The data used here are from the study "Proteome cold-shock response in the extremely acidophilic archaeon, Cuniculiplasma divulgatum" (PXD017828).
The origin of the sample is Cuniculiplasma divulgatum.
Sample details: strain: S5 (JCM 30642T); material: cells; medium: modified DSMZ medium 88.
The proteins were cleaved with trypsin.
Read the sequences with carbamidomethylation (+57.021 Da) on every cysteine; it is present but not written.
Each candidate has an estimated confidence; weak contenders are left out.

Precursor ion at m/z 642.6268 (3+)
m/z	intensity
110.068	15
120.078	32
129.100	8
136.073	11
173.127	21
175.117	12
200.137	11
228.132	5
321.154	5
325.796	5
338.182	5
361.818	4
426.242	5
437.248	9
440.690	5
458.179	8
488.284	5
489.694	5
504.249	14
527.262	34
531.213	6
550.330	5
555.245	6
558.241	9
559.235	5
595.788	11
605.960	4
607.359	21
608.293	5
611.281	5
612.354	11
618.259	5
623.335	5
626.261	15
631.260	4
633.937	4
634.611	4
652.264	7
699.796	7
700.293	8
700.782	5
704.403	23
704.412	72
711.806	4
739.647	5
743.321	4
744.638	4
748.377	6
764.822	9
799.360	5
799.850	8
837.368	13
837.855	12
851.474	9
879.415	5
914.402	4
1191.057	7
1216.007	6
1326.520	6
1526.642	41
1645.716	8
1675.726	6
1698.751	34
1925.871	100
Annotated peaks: nothing assigned
Candidate sequences: no peptide assigned
Observed mass: 1924.859 Da